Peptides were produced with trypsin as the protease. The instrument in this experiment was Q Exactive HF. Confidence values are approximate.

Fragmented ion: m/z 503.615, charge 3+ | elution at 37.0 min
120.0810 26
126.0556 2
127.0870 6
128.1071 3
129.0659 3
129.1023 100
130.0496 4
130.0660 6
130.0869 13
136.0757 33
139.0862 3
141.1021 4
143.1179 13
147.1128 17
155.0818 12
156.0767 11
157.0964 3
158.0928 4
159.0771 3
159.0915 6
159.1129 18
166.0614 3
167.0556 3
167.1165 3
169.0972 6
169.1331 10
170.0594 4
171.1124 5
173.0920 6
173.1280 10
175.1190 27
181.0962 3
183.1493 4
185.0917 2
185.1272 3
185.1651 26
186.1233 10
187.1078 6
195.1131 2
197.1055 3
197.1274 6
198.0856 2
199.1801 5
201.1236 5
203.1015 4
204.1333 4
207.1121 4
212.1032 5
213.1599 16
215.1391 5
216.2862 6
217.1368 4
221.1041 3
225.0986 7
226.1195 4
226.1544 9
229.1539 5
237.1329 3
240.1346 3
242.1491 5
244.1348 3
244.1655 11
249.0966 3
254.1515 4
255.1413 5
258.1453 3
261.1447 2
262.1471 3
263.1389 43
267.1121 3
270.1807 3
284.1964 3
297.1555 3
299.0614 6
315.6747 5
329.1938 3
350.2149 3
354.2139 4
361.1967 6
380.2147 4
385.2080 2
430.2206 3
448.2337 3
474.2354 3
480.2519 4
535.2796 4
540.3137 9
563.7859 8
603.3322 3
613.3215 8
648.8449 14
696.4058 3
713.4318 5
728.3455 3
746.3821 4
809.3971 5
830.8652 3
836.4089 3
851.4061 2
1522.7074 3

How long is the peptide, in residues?
It contains 15 residues.

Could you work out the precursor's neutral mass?
Subtract 1.00728 from the m/z and multiply the result by 3: 1507.823 Da.

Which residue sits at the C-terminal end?
R = arginine.

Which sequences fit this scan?
- VLAVGPGAVDRNGQR 99%

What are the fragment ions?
[(175.1190, "y(1)"), (185.1651, "a(2)"), (213.1599, "b(2)"), (648.8449, "y(13)(2+)"), (563.7859, "y(11)(2+)"), (613.3215, "y(12)(2+)"), (315.6747, "y(5)(2+)"), (535.2796, "y(10)(2+)"), (158.0928, "y(1)-NH3"), (284.1964, "b(3)"), (728.3455, "y(6)-NH3"), (474.2354, "y(4)")]